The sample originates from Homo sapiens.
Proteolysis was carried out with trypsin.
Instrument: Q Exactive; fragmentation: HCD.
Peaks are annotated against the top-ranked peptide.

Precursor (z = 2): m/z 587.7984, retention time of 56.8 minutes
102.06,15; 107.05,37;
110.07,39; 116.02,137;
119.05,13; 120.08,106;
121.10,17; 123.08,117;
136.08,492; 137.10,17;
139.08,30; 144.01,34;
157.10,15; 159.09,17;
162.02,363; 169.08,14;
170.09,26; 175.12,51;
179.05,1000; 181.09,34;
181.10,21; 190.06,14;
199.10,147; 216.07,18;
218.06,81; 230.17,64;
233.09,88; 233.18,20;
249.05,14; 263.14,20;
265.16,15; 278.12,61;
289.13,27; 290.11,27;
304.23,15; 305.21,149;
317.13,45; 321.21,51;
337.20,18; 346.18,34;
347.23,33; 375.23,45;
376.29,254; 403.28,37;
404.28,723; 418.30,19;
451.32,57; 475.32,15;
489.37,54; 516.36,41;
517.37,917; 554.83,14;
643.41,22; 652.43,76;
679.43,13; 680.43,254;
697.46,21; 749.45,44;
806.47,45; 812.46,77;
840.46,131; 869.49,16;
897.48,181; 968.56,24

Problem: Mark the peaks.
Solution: 136.08 -> Imm-Y, 157.10 -> int GV, 179.05 -> y1, 190.06 -> int C(cam)G-28, 218.06 -> int C(cam)G, 278.12 -> y2, 305.21 -> cleaved tag, 317.13 -> y3-18, 376.29 -> a1, 404.28 -> b1, 489.37 -> a2, 517.37 -> b2, 652.43 -> a3, 680.43 -> b3, 812.46 -> a4, 840.46 -> b4, 869.49 -> a5, 897.48 -> b5

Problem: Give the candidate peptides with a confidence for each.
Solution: {"(tmtpro)-VLYC(cam)GVC(cam)": "99%"}

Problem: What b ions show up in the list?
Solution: b1, b2, b3, b4 and b5.

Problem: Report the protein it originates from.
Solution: Density-regulated protein (DENR, O43583), residues 31 to 37.

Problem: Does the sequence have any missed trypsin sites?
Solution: None present.